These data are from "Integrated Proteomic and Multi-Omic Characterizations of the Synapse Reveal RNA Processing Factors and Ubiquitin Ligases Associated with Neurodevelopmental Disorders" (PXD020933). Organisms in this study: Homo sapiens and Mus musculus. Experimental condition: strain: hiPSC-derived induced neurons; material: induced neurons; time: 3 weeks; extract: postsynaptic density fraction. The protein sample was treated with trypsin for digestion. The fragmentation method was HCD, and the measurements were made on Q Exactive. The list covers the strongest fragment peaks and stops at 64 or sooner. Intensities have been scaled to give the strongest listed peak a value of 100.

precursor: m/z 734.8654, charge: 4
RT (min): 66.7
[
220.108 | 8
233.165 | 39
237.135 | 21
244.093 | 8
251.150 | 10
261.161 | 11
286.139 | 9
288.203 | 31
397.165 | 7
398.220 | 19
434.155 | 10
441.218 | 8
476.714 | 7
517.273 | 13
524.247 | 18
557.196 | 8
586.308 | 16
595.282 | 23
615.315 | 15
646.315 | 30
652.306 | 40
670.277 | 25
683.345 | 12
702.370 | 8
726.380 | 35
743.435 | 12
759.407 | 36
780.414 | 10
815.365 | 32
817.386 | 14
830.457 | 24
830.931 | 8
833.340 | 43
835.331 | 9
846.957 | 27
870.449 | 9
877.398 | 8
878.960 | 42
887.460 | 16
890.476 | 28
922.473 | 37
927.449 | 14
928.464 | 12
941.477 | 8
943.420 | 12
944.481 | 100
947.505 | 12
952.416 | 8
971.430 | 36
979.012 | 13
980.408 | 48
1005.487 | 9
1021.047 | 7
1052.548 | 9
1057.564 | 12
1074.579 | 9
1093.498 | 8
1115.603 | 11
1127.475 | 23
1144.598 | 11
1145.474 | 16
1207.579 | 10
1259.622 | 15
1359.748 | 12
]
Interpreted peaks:
b2	237.14
internal SPT	286.14
b3	397.17
internal C[+57.0215]C[+57.0215]L	434.16
y3	441.22
b4	557.20
y15+++	586.31
y16+++	615.32
b5	670.28
y5	683.35
b6	833.34
y15-CH4SO++	846.96
y15-NH3++	870.45
y15++	878.96
y16-CH4SO++	890.48
y16++	922.47
a7	952.42
y17++	979.01
b7	980.41
y18++	1052.55
b8	1093.50
Sequences that fit:
1) VHC[+57.0215]C[+57.0215]LYFISPTGHSLRPLDLEFM[+15.9949]K - 90%
Mass error: +4.8 ppm
Share of listed intensity explained: 34%
Backbone bonds with an ion: 10 of 23
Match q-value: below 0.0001
Observed mass: 2935.432 Da
Another precursor seems to contribute: HSAEVAGYQDSIGQLENDLR, charge 3, m/z 734.69; its peaks: y2 288.20, y4 517.27, b5 524.25, b6 595.28, y5 646.32, b7 652.31, b8 815.37, y7 887.46, y8 944.48, y9 1057.56, y10 1144.60, y11 1259.62